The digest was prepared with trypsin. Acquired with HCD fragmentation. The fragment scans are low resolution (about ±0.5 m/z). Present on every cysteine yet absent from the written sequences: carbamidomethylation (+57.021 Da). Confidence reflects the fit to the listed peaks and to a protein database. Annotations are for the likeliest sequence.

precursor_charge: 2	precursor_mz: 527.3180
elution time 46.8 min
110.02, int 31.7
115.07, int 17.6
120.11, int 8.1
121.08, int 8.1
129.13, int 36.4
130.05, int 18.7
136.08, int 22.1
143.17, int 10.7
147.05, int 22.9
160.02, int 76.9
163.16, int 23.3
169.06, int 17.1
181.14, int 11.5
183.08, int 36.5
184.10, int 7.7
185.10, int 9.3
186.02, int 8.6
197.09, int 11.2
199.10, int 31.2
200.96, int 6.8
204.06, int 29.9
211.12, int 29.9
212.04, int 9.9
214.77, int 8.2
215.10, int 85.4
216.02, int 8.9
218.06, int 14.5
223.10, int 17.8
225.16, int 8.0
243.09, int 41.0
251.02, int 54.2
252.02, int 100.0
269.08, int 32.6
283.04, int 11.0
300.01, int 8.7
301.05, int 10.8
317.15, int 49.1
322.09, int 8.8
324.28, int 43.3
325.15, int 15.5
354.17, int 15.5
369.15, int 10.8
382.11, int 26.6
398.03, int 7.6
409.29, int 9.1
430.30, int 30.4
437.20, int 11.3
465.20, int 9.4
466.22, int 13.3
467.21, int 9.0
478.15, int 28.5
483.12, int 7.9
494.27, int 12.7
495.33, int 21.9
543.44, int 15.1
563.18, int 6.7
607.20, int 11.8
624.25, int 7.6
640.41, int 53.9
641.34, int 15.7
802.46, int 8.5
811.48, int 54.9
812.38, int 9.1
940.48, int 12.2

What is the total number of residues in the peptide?
Length: 10 residues.

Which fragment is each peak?
- y1, 147.05
- y2, 204.06
- y3, 317.15
- y4, 430.30
- y5, 543.44
- y6, 640.41
- y8, 811.48
- y9, 940.48
- b2, 243.09
- b6, 624.25
- y1-H2O, 129.13
- b2-H2O, 225.16
- b5-NH3, 494.27
- b6-NH3, 607.20
- a2, 215.10
- a5, 483.12
- y6 M+1, 641.34
- y8 M+1, 812.38

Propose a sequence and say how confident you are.
- LEGNPIILGK: 0.99

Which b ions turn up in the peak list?
b2 and b6.

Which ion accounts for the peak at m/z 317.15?
m/z 317.15 corresponds to y3, i.e. the last 3 residues (LGK), charge 1+.